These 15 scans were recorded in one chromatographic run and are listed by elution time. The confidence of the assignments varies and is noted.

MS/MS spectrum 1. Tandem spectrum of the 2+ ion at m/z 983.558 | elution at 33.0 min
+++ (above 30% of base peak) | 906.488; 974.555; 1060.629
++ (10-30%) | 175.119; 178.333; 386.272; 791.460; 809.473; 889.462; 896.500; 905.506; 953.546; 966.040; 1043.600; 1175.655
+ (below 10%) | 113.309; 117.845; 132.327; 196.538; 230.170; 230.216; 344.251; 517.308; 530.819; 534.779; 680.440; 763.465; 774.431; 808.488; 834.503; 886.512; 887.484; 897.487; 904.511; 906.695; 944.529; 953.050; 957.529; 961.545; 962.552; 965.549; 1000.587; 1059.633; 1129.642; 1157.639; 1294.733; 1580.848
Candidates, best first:
  [+229.1629]-RYLEN[+0.9840]GK[+229.1629]ETLQR, likely
Precursor neutral mass: 1965.101 Da
Ion assignments:
m/z 175.119: y1
m/z 230.170: cleaved tag
m/z 386.272: b1
m/z 517.308: y4
m/z 530.819: y7++
m/z 763.465: a4
m/z 774.431: b4-NH3
m/z 791.460: b4
m/z 889.462: b5-NH3
m/z 896.500: b11++
m/z 906.488: b5
m/z 974.555: p-H2O++
m/z 1043.600: y7-NH3
m/z 1060.629: y7
m/z 1157.639: y8-H2O
m/z 1175.655: y8
m/z 1580.848: y11

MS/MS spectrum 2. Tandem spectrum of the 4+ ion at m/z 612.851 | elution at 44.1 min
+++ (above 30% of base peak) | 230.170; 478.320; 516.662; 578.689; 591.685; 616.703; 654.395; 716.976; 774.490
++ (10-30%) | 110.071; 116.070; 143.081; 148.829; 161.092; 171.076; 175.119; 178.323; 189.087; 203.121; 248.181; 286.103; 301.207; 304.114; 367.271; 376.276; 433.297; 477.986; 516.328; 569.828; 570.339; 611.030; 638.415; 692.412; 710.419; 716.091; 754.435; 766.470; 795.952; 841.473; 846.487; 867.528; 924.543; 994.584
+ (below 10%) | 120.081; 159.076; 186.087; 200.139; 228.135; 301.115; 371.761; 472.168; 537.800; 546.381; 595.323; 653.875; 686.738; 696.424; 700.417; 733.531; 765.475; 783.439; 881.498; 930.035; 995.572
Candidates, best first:
  TSDANINWNNLK[+229.1629]DK[+229.1629]K[+229.1629], likely
Precursor neutral mass: 2447.375 Da
Ion assignments:
m/z 161.092: a2
m/z 171.076: b2-H2O
m/z 189.087: b2
m/z 230.170: cleaved tag
m/z 286.103: b3-H2O
m/z 301.115: internal DAN
m/z 304.114: b3
m/z 367.271: y2++
m/z 376.276: y1
m/z 472.168: b5-NH3
m/z 478.320: y6+++
m/z 700.417: internal NLK[+229.1629]D
m/z 716.976: y6++
m/z 733.531: y2

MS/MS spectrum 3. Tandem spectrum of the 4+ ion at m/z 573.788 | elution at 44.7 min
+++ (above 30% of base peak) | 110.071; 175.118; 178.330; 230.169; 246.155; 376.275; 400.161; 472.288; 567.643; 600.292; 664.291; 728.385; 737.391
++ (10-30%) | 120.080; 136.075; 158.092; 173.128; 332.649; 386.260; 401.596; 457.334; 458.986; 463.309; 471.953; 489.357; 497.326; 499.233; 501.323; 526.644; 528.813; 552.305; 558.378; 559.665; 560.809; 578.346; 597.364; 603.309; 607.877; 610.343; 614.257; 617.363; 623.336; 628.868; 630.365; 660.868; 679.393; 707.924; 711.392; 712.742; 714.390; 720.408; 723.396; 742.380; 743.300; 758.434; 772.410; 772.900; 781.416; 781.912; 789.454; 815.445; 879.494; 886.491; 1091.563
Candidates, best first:
  DFHVDEQTTVK[+229.1629]VPM[+15.9949]MNR, toss-up
  DFHVDEQTTVK[+229.1629]VPMM[+15.9949]NR, toss-up
Protein: Alpha-1-antiproteinase (SERPINA1, P34955) | Precursor neutral mass: 2291.123 Da
Ion assignments (first sequence):
m/z 110.071: H immonium
m/z 120.080: F immonium
m/z 158.092: y1-NH3
m/z 175.118: y1
m/z 230.169: cleaved tag
m/z 332.649: y5++
m/z 400.161: b3
m/z 499.233: b4
m/z 528.813: y7-CH4SO++
m/z 552.305: y7-NH3++
m/z 558.378: internal TVK[+229.1629]
m/z 560.809: y7++
m/z 578.346: y8-CH4SO++
m/z 600.292: y5-CH4SO
m/z 610.343: y8++
m/z 614.257: b5
m/z 628.868: y9-CH4SO++
m/z 660.868: y9++
m/z 664.291: y5
m/z 679.393: y10-CH4SO++
m/z 711.392: y10++
m/z 743.300: b6

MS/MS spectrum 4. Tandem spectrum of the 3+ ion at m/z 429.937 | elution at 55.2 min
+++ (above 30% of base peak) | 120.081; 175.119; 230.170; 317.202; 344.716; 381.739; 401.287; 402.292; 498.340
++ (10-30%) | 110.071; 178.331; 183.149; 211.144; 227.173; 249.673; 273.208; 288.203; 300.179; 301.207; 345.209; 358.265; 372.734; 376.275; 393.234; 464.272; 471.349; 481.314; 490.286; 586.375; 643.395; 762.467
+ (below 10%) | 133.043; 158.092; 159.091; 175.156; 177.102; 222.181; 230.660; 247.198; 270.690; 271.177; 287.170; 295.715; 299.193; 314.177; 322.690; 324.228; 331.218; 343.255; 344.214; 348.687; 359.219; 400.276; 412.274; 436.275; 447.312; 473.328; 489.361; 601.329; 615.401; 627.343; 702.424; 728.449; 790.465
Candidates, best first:
  K[+229.1629]LDGFPLLR, likely
  [+229.1629]-KLDGFPLLR, long shot
Protein: U2 small nuclear ribonucleoprotein A' (SNRPA1, P09661) | Precursor neutral mass: 1286.789 Da
Ion assignments (first sequence):
m/z 120.081: F immonium
m/z 158.092: y1-NH3
m/z 175.119: y1
m/z 227.173: b2-H2O++
m/z 230.170: cleaved tag
m/z 249.673: y4++
m/z 271.177: y2-NH3
m/z 288.203: y2
m/z 324.228: internal PLL
m/z 401.287: y3
m/z 471.349: b2
m/z 481.314: y4-NH3
m/z 498.340: y4
m/z 586.375: b3
m/z 615.401: a4
m/z 643.395: b4
m/z 702.424: y6
m/z 762.467: a5
m/z 790.465: b5

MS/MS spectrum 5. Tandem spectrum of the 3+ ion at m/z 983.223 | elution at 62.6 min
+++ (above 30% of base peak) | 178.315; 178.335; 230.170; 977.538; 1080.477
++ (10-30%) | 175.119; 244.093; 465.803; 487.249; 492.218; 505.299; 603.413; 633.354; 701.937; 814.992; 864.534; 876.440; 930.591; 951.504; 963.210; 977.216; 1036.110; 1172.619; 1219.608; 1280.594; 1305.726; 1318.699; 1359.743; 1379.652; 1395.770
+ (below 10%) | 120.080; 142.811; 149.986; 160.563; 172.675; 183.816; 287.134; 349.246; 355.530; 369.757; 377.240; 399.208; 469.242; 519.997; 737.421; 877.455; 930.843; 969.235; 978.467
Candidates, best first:
  [+229.1629]-FGAQQDTIEVPEK[+229.1629]DLVDK[+229.1629]AR at M+1, near certain
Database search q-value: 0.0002 | Protein: DNA replication licensing factor MCM2 (MCM2, P49736) | Precursor neutral mass: 2946.647 Da (M+1 peak)
Ion assignments:
m/z 120.080: F immonium
m/z 175.119: y1
m/z 230.170: cleaved tag
m/z 349.246: a1
m/z 377.240: b1
m/z 465.803: y6++
m/z 505.299: b3
m/z 603.413: y3
m/z 633.354: b4
m/z 701.937: y8++
m/z 814.992: y10++
m/z 864.534: y11++
m/z 876.440: b6
m/z 930.591: y6
m/z 951.504: b13++
m/z 977.216: p-NH3+++
m/z 1036.110: y14++
m/z 1172.619: b17++
m/z 1219.608: b9
m/z 1318.699: b10

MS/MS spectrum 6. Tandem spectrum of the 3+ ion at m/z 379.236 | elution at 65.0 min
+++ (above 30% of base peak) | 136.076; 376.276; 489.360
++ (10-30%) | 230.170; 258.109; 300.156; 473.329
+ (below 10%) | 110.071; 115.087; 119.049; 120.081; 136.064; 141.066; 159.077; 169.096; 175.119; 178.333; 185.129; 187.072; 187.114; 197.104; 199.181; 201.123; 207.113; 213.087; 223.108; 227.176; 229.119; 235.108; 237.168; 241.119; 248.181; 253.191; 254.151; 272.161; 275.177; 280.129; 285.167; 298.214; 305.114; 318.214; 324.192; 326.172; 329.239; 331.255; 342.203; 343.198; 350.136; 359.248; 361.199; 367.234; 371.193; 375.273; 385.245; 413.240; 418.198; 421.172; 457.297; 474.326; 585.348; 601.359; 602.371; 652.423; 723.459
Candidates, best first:
  ADLIAYLK[+229.1629], near certain
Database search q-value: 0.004 | Protein: Cytochrome c (CYCS, P99999) | Precursor neutral mass: 1134.686 Da
Ion assignments:
m/z 136.076: Y immonium
m/z 159.077: a2
m/z 185.129: internal IA
m/z 187.072: b2
m/z 199.181: internal LI-CO
m/z 201.123: internal DL-CO
m/z 207.113: internal AY-CO
m/z 227.176: internal LI
m/z 229.119: internal DL
m/z 230.170: cleaved tag
m/z 235.108: internal AY
m/z 272.161: a3
m/z 298.214: internal LIA
m/z 300.156: b3
m/z 342.203: internal DLI
m/z 359.248: y1-NH3
m/z 376.276: y1
m/z 385.245: a4
m/z 413.240: b4
m/z 489.360: y2
m/z 652.423: y3
m/z 723.459: y4

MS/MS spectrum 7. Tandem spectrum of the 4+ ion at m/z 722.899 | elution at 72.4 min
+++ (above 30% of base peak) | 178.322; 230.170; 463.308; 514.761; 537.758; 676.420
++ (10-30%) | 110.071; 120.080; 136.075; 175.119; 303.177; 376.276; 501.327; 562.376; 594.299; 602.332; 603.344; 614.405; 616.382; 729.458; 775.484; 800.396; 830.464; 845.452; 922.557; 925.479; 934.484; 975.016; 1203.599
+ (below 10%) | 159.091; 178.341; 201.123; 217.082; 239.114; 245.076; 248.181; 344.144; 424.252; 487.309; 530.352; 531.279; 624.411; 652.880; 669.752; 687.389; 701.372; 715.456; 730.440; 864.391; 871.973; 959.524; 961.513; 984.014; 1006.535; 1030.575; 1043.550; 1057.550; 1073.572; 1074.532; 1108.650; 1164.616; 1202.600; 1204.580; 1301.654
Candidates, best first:
  SGVEK[+229.1629]DLDEVLQTHSVFVNVSK[+229.1629], near certain
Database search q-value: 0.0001 | Protein: Ribosome maturation protein SBDS (SBDS, Q9Y3A5) | Precursor neutral mass: 2887.567 Da
Ion assignments:
m/z 110.071: H immonium
m/z 120.080: F immonium
m/z 217.082: internal DE-CO
m/z 230.170: cleaved tag
m/z 239.114: internal TH
m/z 245.076: internal DE
m/z 344.144: internal DLD
m/z 376.276: y1
m/z 463.308: y2
m/z 487.309: internal EK[+229.1629]
m/z 562.376: y3
m/z 602.332: internal EK[+229.1629]D
m/z 676.420: y4
m/z 730.440: b5
m/z 775.484: y5
m/z 845.452: b6
m/z 922.557: y6
m/z 925.479: b15-H2O++
m/z 934.484: b15++
m/z 975.016: b16-H2O++
m/z 984.014: b16++
m/z 1057.550: b17++
m/z 1073.572: b8
m/z 1108.650: y8
m/z 1202.600: b9
m/z 1301.654: b10

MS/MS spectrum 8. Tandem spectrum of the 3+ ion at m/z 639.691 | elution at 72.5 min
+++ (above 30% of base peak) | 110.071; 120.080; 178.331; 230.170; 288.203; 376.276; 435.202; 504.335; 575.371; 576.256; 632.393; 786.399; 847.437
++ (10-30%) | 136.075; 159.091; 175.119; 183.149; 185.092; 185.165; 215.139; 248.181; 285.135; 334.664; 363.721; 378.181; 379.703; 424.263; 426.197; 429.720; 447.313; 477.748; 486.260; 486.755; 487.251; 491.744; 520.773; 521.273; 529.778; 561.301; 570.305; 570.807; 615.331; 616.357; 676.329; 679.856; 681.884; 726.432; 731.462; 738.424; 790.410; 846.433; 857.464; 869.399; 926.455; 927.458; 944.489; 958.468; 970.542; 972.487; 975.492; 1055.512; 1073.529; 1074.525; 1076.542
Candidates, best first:
  HFYQPIWTLVGAGAK[+229.1629], near certain
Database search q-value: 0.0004 | Protein: Sulfide:quinone oxidoreductase, mitochondrial (SQOR, Q9Y6N5) | Precursor neutral mass: 1916.051 Da
Ion assignments:
m/z 110.071: H immonium
m/z 120.080: F immonium
m/z 136.075: Y immonium
m/z 159.091: W immonium
m/z 215.139: internal TL
m/z 230.170: cleaved tag
m/z 285.135: b2
m/z 376.276: y1
m/z 447.313: y2
m/z 504.335: y3
m/z 575.371: y4
m/z 576.256: b4
m/z 632.393: y5
m/z 726.432: y12-H2O++
m/z 731.462: y6
m/z 786.399: b6
m/z 1055.512: b8-H2O
m/z 1073.529: b8
m/z 1074.525: b8 isotope

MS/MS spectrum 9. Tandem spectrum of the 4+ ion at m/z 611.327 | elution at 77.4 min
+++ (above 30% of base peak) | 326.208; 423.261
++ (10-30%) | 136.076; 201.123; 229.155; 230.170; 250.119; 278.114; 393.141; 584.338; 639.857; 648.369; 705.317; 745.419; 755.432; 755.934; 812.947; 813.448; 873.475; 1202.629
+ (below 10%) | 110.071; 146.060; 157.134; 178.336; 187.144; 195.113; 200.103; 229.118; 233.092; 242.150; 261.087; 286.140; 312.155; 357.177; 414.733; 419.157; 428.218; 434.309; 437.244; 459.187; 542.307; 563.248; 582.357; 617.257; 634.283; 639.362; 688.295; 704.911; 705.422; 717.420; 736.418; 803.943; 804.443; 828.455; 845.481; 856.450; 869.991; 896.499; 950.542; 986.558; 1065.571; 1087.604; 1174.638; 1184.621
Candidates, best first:
  NYDIGAALDTIQYSK[+229.1629]HPPPL, near certain
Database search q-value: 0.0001 | Protein: Sequestosome-1 (SQSTM1, Q13501) | Precursor neutral mass: 2441.279 Da
Ion assignments:
m/z 110.071: H immonium
m/z 136.076: Y immonium
m/z 195.113: internal PP
m/z 200.103: internal GAA
m/z 201.123: internal DI-CO
m/z 229.118: internal DI
m/z 229.155: y2
m/z 230.170: cleaved tag
m/z 242.150: internal IQ
m/z 250.119: a2
m/z 261.087: b2-NH3
m/z 278.114: b2
m/z 286.140: internal DIG
m/z 326.208: y3
m/z 357.177: internal DIGA
m/z 393.141: b3
m/z 423.261: y4
m/z 542.307: y12+++
m/z 563.248: b5
m/z 582.357: internal SK[+229.1629]H
m/z 584.338: y8++
m/z 617.257: b6-NH3
m/z 634.283: b6
m/z 639.362: y9-H2O++
m/z 639.857: y9-NH3++
m/z 648.369: y9++
m/z 688.295: b7-NH3
m/z 704.911: y10++
m/z 705.317: b7
m/z 736.418: internal QYSK[+229.1629]
m/z 745.419: internal YSK[+229.1629]H
m/z 755.432: y11++
m/z 755.934: y11++ isotope
m/z 803.943: y12-H2O++
m/z 804.443: y12-NH3++
m/z 812.947: y12++
m/z 813.448: y12++ isotope
m/z 896.499: y14-NH3++

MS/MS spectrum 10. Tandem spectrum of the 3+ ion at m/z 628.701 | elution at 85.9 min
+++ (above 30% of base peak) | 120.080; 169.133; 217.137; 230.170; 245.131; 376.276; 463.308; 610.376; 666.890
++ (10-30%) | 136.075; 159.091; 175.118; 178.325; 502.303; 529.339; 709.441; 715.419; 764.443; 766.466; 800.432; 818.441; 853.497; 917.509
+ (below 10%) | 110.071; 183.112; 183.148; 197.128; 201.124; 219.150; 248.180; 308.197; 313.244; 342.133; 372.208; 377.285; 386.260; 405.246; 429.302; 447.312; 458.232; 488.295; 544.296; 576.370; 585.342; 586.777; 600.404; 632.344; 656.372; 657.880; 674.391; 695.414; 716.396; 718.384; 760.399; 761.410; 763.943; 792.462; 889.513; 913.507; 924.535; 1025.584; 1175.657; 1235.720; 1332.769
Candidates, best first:
  LMLPPPPLTASGVFSK[+229.1629], near certain
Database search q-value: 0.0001 | Protein: DNA ligase 1 (LIG1, P18858) | Precursor neutral mass: 1883.081 Da
Ion assignments:
m/z 120.080: F immonium
m/z 217.137: a2
m/z 230.170: cleaved tag
m/z 245.131: b2
m/z 308.197: internal LPP
m/z 376.276: y1
m/z 463.308: y2
m/z 502.303: internal PPPPL
m/z 610.376: y3
m/z 657.880: y11-H2O++
m/z 666.890: y11++
m/z 709.441: y4
m/z 715.419: y12++
m/z 763.943: y13++
m/z 764.443: y13++ isotope
m/z 766.466: y5
m/z 853.497: y6
m/z 924.535: y7
m/z 1025.584: y8
m/z 1175.657: b12
m/z 1235.720: y10
m/z 1332.769: y11

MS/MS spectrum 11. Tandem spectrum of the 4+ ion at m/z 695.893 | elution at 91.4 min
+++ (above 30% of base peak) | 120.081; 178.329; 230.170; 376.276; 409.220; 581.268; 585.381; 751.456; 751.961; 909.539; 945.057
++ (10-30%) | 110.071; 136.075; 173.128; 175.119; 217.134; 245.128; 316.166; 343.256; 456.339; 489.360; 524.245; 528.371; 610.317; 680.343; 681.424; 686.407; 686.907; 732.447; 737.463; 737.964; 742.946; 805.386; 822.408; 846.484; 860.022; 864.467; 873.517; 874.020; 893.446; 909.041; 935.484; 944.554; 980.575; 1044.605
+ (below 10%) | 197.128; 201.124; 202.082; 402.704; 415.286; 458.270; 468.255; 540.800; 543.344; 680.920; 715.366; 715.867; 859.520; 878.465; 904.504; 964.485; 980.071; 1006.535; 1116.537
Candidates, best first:
  [+229.1629]-LLEFNQGK[+229.1629]LPFAAAQIGN[+0.9840]SFR, near certain
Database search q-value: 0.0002 | Protein: Glycine--tRNA ligase (GARS1, P41250) | Precursor neutral mass: 2779.543 Da
Ion assignments:
m/z 120.081: F immonium
m/z 175.119: y1
m/z 217.134: internal PF-CO
m/z 230.170: cleaved tag
m/z 245.128: internal PF
m/z 316.166: internal PFA
m/z 343.256: b1
m/z 402.704: y7-H2O++
m/z 409.220: y3
m/z 415.286: internal GK[+229.1629]
m/z 456.339: b2
m/z 524.245: y4
m/z 528.371: internal GK[+229.1629]L
m/z 543.344: internal QGK[+229.1629]
m/z 581.268: y5
m/z 585.381: b3
m/z 686.407: b8-NH3++
m/z 686.907: b8-NH3++ isotope
m/z 732.447: b4
m/z 742.946: b9-NH3++
m/z 751.456: b9++
m/z 751.961: b9++ isotope
m/z 805.386: y7-NH3
m/z 822.408: y7
m/z 846.484: b5
m/z 873.517: b11++
m/z 874.020: b11++ isotope
m/z 893.446: y8
m/z 909.041: b12++
m/z 909.539: b12++ isotope
m/z 944.554: b13++
m/z 945.057: b13++ isotope
m/z 964.485: y9
m/z 980.071: b14++
m/z 980.575: b14++ isotope

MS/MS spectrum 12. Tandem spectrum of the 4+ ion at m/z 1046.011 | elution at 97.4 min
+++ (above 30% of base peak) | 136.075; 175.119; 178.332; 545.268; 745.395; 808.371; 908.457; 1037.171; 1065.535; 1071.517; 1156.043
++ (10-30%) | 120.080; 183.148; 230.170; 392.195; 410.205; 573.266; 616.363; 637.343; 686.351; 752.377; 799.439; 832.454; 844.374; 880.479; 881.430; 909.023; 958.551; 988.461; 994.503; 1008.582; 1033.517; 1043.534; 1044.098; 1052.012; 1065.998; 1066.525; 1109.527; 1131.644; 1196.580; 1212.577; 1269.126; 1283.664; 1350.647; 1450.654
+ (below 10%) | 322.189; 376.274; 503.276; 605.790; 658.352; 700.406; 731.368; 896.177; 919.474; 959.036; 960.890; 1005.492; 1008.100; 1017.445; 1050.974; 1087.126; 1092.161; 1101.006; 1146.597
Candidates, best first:
  [+229.1629]-ESGLEYYPPSQYLLPILEQDGIENSRDSPDGPTDR at M+1, very likely
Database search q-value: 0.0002 | Protein: E3 ubiquitin-protein ligase LRSAM1 (LRSAM1, Q6UWE0) | Precursor neutral mass: 4180.015 Da (M+1 peak)
Ion assignments:
m/z 136.075: Y immonium
m/z 175.119: y1
m/z 230.170: cleaved tag
m/z 410.205: internal PPSQ
m/z 545.268: y5
m/z 573.266: internal PPSQY
m/z 686.351: internal PPSQYL
m/z 745.395: b5
m/z 808.371: y15++
m/z 844.374: y8
m/z 908.457: b6
m/z 1037.171: y28+++
m/z 1050.974: y19++
m/z 1071.517: b7
m/z 1156.043: y21++
m/z 1212.577: y22++
m/z 1269.126: y23++
m/z 1350.647: y24++

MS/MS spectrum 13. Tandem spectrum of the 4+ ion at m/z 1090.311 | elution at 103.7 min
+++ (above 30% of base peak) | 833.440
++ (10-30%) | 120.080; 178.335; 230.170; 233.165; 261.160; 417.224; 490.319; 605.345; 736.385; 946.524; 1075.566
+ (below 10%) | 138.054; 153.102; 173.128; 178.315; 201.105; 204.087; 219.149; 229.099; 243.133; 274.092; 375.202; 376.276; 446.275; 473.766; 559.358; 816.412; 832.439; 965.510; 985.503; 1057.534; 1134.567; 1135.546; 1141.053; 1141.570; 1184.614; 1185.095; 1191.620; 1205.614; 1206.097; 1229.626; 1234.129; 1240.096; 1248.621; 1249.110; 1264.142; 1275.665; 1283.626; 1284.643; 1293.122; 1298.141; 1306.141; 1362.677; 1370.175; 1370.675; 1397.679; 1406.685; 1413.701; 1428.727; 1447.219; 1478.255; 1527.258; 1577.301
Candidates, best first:
  IFVGGLSPDTPEEK[+229.1629]IREYFGGFGEVESIELPMDNK[+229.1629], very likely
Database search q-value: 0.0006 | Protein: Heterogeneous nuclear ribonucleoprotein D0 (HNRNPD, Q14103) | Precursor neutral mass: 4357.215 Da
Ion assignments:
m/z 120.080: F immonium
m/z 201.105: internal PM-CO
m/z 229.099: internal PM
m/z 230.170: cleaved tag
m/z 233.165: a2
m/z 243.133: internal IE
m/z 261.160: b2
m/z 376.276: y1
m/z 417.224: y5++
m/z 473.766: y6++
m/z 490.319: y2
m/z 605.345: y3
m/z 736.385: y4
m/z 816.412: y5-NH3
m/z 833.440: y5
m/z 946.524: y6
m/z 985.503: b25+++
m/z 1057.534: b27+++
m/z 1075.566: y7

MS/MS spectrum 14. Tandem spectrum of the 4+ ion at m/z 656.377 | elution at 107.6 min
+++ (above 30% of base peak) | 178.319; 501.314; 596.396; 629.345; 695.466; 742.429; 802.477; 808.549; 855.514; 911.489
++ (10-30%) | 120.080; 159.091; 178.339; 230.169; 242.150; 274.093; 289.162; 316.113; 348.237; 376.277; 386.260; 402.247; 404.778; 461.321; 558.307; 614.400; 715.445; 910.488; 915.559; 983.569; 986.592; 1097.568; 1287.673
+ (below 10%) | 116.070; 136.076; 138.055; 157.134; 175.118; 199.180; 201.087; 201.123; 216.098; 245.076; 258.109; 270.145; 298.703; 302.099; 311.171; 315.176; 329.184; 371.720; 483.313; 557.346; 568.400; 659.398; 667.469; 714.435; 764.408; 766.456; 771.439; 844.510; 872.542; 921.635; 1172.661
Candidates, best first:
  [+229.1629]-RLGIGGAQELSLRPLEARDWR, toss-up
  [+229.1629]-SQLSPLEAPALLWGLLMAVGAVR at M+1, long shot
Precursor neutral mass: 2621.479 Da
Ion assignments (first sequence):
m/z 159.091: W immonium
m/z 175.118: y1
m/z 230.169: cleaved tag
m/z 911.489: y15-H2O++

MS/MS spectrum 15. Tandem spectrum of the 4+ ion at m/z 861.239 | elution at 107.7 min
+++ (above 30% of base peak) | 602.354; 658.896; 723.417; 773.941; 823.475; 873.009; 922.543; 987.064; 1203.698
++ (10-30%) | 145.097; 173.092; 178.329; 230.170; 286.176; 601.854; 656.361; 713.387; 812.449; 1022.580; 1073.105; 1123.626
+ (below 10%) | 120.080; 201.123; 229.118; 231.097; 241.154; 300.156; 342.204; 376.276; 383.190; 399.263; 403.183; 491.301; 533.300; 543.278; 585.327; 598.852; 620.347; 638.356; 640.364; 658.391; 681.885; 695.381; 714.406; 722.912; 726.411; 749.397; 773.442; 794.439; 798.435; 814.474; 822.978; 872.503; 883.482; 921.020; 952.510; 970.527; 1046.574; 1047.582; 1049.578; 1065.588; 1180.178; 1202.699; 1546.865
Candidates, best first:
  [+229.1629]-AM[+15.9949]PLQPSILREVSEEHNLLPQPPRSK[+229.1629] at M+1, toss-up
Precursor neutral mass: 3440.927 Da (M+1 peak)
Ion assignments:
m/z 230.170: cleaved tag
m/z 376.276: y1
m/z 640.364: b4-H2O
m/z 658.391: b4
m/z 814.474: y12-NH3++
m/z 822.978: y12++
m/z 823.475: y12++ isotope
m/z 883.482: b6
m/z 952.510: b7-H2O
m/z 970.527: b7
m/z 1047.582: y25+++
m/z 1065.588: b8-H2O

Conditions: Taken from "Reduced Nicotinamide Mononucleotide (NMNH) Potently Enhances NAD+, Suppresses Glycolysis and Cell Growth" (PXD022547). The sample comes from Homo sapiens. Enzyme: trypsin. Fragment spectra were generated by HCD and measured on Orbitrap Fusion Lumos.